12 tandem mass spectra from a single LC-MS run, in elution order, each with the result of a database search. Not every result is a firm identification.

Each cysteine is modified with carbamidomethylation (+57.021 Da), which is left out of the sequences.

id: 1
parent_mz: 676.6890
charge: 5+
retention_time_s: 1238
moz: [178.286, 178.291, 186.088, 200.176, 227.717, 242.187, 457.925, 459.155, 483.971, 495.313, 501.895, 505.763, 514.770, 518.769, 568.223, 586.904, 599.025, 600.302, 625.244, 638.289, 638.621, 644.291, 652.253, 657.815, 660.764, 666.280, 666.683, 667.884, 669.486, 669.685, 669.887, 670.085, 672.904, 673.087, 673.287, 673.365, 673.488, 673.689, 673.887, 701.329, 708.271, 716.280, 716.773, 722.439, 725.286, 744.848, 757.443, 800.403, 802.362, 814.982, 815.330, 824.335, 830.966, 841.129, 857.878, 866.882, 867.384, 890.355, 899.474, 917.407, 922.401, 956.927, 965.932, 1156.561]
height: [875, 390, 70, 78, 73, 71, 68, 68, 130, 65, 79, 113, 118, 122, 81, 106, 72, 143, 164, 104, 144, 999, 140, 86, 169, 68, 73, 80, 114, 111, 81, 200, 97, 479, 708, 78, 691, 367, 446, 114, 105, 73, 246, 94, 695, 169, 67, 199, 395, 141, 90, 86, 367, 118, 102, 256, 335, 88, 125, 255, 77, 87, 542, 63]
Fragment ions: none made
Top hit: not identified

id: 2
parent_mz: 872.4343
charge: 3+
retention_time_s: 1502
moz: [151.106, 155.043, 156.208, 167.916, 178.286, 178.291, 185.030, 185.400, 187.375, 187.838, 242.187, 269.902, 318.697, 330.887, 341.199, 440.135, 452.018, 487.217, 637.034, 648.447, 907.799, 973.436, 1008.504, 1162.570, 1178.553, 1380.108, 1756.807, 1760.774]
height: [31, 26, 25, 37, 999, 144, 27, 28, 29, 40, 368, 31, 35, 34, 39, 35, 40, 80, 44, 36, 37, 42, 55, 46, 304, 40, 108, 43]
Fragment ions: none made
Top hit: unassigned

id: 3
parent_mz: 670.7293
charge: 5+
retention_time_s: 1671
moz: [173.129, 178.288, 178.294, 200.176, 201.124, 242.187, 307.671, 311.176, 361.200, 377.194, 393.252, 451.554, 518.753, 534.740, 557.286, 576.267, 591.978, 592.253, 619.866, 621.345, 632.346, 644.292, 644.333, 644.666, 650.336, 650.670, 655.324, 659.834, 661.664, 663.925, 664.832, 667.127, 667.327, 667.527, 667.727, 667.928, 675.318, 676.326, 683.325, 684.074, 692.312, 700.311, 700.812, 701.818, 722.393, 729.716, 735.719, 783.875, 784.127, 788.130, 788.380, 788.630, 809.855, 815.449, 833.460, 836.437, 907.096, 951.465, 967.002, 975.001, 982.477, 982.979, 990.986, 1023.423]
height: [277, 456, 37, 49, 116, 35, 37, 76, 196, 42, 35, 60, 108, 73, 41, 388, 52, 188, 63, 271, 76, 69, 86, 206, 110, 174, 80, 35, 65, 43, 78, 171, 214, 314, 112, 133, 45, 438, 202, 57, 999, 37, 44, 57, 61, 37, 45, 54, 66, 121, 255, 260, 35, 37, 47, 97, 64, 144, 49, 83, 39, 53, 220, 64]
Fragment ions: none made
Top hit: no confident match

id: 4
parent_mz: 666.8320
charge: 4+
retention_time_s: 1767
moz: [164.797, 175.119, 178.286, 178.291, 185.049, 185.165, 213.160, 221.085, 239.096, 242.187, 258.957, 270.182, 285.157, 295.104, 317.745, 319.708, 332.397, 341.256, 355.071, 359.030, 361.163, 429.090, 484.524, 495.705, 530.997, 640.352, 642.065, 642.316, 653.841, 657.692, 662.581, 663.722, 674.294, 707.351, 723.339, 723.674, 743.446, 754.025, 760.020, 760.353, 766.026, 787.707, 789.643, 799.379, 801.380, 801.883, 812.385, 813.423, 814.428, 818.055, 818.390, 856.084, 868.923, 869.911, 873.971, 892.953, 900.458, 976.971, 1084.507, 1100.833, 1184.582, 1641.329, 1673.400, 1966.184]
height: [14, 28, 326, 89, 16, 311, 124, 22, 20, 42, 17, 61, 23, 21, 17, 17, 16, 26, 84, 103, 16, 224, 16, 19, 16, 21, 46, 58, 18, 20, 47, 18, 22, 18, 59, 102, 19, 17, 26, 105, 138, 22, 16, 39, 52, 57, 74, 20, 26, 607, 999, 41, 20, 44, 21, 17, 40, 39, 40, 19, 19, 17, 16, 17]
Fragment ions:
  175.119 y1
  813.423 y7
  900.458 y8
  1184.582 y10
  707.351 y13^2
  801.380 y15^2
  869.911 y16^2
  1084.507 y20^2
  723.339 y20^3
  766.026 y21^3
  818.055 y23^3
  642.065 y24^4
  213.160 b2
  270.182 b3
  185.165 a2
  242.187 a3
  662.581 prec-17^4
  285.157 internal GVQ
  642.316 y24^4 iso1
  723.674 y20^3 iso1
  801.883 y15^2 iso1
  818.390 y23^3 iso1
Top hit: VIGVQSENVHGMAASFHSGEITTHR [90%]
Mods: none
Share of listed intensity explained: 63%
Backbone bonds with an ion: 12 of 24
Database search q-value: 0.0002

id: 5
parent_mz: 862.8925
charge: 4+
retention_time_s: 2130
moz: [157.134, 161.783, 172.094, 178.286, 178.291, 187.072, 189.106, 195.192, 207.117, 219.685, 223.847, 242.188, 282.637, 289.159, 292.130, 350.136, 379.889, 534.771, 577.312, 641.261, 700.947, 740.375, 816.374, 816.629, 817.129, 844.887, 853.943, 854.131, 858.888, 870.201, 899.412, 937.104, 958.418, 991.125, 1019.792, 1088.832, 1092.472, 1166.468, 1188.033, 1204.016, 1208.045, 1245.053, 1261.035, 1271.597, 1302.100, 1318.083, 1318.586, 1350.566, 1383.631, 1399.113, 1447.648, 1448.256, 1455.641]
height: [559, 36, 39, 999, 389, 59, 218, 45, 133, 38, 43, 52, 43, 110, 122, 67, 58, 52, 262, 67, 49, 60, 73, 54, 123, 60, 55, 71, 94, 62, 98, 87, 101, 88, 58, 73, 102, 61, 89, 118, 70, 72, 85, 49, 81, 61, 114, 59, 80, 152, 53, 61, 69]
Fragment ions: none made
Top hit: unknown

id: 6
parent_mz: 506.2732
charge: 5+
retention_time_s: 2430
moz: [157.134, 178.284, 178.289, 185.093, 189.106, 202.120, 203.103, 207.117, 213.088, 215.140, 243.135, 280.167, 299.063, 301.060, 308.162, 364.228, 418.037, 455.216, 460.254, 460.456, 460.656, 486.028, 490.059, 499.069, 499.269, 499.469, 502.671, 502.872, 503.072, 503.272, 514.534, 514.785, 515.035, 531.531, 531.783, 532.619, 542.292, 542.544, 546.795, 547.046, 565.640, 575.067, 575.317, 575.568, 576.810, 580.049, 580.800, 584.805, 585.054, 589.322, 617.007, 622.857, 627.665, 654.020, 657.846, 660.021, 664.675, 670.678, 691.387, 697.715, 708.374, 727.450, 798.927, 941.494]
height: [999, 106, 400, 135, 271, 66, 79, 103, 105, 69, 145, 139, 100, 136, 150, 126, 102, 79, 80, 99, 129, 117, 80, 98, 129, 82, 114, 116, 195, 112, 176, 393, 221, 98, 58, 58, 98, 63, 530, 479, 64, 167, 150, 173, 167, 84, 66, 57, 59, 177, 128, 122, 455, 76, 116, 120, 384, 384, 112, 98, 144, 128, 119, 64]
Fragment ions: none made
Top hit: no peptide assigned

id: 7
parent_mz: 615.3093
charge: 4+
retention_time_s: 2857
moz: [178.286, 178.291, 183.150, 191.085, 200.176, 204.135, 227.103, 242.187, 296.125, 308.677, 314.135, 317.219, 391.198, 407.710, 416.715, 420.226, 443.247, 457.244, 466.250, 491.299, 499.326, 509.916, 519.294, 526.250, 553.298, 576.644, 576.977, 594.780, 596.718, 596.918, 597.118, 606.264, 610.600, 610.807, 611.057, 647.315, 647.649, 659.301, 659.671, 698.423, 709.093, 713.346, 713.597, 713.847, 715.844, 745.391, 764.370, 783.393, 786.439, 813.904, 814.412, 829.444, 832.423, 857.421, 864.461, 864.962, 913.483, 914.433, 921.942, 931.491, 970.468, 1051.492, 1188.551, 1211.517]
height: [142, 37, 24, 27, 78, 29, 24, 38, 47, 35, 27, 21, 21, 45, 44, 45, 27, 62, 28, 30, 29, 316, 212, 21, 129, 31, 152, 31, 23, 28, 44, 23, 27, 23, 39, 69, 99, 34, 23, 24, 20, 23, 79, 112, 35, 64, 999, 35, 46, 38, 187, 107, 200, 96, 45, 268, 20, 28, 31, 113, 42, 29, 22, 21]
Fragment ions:
  204.135 y2
  317.219 y3
  783.393 y7
  914.433 y8
  1051.492 y9
  526.250 y9^2
  1188.551 y10
  594.780 y10^2
  659.301 y11^2
  715.844 y12^2
  764.370 y13^2
  509.916 y13^3
  813.904 y14^2
  857.421 y15^2
  921.942 y16^2
  970.468 y17^2
  647.315 y17^3
  420.226 b4
  519.294 b5
  308.677 b6^2
  745.391 b7
  832.423 b8
  416.715 b8^2
  931.491 b9
  466.250 b9^2
  814.412 b8-18
  407.710 b8-18^2
  913.483 b9-18
  457.244 b9-18^2
  491.299 a5
  610.807 prec-18^4
  611.057 prec-17^4
  227.103 internal PE
  296.125 internal PES-18
  314.135 internal PES
  391.198 internal AGYV
  647.649 y17^3 iso1
Top hit: KAGYVPESVPLEHHMFGMMLGK [99%]
Mods: none
Share of listed intensity explained: 67%
Backbone bonds with an ion: 14 of 21
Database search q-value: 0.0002

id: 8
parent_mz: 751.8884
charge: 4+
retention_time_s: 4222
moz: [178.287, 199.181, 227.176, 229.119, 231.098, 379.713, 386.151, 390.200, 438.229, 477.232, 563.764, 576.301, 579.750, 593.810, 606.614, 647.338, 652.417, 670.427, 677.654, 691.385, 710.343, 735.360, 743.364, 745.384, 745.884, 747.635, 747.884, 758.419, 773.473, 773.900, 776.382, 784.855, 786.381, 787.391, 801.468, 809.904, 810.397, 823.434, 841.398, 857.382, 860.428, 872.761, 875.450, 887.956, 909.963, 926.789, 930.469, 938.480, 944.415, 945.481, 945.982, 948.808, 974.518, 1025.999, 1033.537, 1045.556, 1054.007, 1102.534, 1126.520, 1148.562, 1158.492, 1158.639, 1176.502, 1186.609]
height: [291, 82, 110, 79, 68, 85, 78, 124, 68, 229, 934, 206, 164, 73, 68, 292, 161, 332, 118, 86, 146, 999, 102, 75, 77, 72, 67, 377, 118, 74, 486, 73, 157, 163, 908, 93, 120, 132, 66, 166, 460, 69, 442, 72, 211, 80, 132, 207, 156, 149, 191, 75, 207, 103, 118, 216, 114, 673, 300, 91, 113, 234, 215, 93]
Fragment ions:
  1033.537 y9
  1148.562 y10
  745.384 y13^2
  809.904 y14^2
  860.428 y15^2
  909.963 y16^2
  945.481 y17^2
  1054.007 y19^2
  1102.534 y20^2
  735.360 y20^3
  670.427 b6
  801.468 b7
  1186.609 b11
  593.810 b11^2
  652.417 b6-18
  773.473 a7
  747.635 prec-17^4
  386.151 internal PGCA
  745.884 y13^2 iso1
  747.884 prec-17^4 iso1
  945.982 y17^2 iso1
Top hit: RILLSSMPGCAVTEVEIDGVLHEYSTK [90%]
Mods: only the fixed ones
Share of listed intensity explained: 40%
Backbone bonds with an ion: 10 of 26
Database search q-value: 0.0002

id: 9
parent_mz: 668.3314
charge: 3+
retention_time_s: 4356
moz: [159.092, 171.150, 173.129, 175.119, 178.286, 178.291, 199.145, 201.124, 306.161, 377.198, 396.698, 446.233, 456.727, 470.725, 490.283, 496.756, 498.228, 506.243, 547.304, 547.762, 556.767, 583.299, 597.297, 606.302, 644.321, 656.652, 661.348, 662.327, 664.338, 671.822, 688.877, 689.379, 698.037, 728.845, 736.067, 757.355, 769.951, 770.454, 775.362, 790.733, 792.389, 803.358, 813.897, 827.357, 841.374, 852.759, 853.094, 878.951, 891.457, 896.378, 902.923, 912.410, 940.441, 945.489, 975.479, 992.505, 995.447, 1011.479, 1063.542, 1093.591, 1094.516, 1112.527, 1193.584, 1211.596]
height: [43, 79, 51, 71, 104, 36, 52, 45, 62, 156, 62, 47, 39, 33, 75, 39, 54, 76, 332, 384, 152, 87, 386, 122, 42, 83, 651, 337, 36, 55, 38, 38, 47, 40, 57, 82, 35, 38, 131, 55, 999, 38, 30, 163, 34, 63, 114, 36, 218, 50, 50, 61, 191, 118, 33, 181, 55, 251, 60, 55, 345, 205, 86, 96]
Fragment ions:
  175.119 y1
  306.161 y2
  377.198 y3
  490.283 y4
  547.304 y5
  661.348 y6
  792.389 y7
  396.698 y7^2
  891.457 y8
  446.233 y8^2
  992.505 y9
  496.756 y9^2
  1063.542 y10
  902.923 y17^2
  199.145 b2
  827.357 b8
  940.441 b9
  470.725 b9^2
  1011.479 b10
  506.243 b10^2
  1112.527 b11
  556.767 b11^2
  1211.596 b12
  606.302 b12^2
  671.822 b13^2
  728.845 b14^2
  757.355 b15^2
  813.897 b16^2
  644.321 y6-17
  775.362 y7-17
  975.479 y9-17
  1094.516 b11-18
  547.762 b11-18^2
  1193.584 b12-18
  597.297 b12-18^2
  171.150 a2
  662.327 prec-18^3
  173.129 internal TV-28
  201.124 internal TV
Top hit: VVGDHMGMLATVMNGLAMR [99%]
Mods: none
Share of listed intensity explained: 82%
Backbone bonds with an ion: 12 of 18
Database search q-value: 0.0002

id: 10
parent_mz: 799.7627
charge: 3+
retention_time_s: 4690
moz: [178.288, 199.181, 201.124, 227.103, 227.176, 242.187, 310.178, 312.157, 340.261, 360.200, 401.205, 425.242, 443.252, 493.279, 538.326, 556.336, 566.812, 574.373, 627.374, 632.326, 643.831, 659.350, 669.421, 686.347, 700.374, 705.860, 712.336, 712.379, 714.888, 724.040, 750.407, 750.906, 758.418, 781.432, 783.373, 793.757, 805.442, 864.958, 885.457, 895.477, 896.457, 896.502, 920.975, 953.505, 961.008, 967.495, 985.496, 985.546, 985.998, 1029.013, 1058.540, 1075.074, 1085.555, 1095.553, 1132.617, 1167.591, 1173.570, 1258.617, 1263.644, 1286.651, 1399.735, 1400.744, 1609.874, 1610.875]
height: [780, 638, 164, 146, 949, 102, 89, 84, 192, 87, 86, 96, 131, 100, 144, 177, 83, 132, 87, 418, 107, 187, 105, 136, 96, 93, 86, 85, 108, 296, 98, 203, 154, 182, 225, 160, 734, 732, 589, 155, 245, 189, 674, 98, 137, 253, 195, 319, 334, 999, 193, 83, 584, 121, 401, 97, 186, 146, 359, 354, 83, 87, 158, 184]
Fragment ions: none made
Top hit: no peptide assigned

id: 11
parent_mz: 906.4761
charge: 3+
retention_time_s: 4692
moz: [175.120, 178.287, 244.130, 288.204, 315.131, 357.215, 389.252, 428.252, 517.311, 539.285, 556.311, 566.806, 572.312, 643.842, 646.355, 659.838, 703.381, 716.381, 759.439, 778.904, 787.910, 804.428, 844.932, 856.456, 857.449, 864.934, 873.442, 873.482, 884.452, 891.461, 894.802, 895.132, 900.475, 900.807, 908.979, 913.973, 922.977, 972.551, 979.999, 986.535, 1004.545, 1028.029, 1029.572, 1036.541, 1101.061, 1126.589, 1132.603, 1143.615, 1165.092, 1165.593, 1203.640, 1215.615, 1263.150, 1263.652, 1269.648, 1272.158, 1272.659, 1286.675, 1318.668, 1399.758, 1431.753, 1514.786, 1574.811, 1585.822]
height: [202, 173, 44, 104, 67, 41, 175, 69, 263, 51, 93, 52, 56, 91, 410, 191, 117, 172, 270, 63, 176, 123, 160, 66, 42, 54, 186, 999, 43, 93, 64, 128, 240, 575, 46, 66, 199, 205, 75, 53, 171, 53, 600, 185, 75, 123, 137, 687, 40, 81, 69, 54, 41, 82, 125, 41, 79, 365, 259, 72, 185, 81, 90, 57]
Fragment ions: none made
Top hit: no peptide assigned

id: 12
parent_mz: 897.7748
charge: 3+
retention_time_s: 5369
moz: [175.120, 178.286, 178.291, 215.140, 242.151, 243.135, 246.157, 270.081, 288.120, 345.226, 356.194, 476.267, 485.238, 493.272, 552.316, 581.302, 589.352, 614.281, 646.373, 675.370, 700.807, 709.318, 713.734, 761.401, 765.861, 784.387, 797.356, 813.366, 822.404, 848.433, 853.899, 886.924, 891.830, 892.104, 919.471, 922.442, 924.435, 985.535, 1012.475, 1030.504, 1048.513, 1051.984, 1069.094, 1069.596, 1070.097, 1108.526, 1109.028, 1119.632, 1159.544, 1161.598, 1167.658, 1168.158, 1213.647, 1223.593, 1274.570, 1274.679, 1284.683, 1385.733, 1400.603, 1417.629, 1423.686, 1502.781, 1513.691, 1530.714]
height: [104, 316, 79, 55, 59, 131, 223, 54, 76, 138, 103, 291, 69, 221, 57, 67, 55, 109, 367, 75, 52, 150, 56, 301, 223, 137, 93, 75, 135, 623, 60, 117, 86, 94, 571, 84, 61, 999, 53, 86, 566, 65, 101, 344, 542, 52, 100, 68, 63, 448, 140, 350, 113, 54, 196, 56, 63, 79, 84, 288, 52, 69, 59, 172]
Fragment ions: none made
Top hit: not identified

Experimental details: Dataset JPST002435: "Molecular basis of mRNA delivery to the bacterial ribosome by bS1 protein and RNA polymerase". Organism of origin: Escherichia coli. The study examines how the 30S ribosomal subunit is recruited to mRNAs by ribosomal protein bS1 and RNA polymerase, combining cryo-EM, single-molecule fluorescence and whole-cell cross-linking mass spectrometry. These runs are peptide size-exclusion fractions of one cross-linked E. coli sample enriched by RNA polymerase (RpoB) pull-down, each injected once or twice. Conditions of this sample: fraction: peptide SEC fraction 7. The protease used was trypsin. MS2 spectra: HCD, acquired on Orbitrap Fusion Lumos.